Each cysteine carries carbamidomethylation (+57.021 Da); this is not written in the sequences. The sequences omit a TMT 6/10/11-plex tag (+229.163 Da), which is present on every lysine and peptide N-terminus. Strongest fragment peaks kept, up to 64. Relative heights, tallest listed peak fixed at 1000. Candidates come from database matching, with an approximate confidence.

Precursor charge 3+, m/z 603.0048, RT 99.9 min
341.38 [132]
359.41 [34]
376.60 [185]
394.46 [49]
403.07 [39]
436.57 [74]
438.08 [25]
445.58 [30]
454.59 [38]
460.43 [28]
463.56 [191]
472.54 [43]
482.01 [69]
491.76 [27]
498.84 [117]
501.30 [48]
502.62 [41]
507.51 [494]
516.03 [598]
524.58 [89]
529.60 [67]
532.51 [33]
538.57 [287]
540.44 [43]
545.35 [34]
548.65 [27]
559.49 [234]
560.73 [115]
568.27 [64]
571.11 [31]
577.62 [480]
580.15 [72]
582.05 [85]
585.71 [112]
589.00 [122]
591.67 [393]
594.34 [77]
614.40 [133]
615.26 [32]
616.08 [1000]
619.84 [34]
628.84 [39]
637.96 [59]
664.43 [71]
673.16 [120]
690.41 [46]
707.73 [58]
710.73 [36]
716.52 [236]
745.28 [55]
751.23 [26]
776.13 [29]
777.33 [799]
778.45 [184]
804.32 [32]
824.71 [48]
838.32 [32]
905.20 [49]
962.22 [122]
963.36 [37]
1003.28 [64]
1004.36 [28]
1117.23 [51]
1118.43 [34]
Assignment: GVDIYPENLNSK
Assignment confidence: very high
Formula: C75[13C]8H133N17[15N]2O25
Monoisotopic mass: 1805.9929 Da
Intensity explained: 40%
Protein match: Synaptotagmin-4 (SYT4, Q9H2B2)
Species: Homo sapiens
Order not shown by the fragments: G1-I4, E7-L9
Peak annotations: 376.60 y1 | 438.08 b6^2 | 445.58 y2-H2O | 463.56 y2 | 516.03 y7^2 | 559.49 b8^2 or y3-H2O | 577.62 y3 | 614.40 b4 | 615.26 b4 iso1 | 616.08 b9^2 | 673.16 b10^2 | 716.52 b11^2

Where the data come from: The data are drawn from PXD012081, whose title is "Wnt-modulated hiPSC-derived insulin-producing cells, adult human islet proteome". Sampled organism(s): Homo sapiens. Sample details: run type: fraction series; material: hiPSC-derived pancreatic endocrine cells and adult pancreatic islets (mixed in TMT pool); extract: basic pH reversed-phase peptide fraction. The protease used was trypsin. Acquired on Orbitrap Fusion with CID. MS2 resolution: low (0.5 m/z tolerance).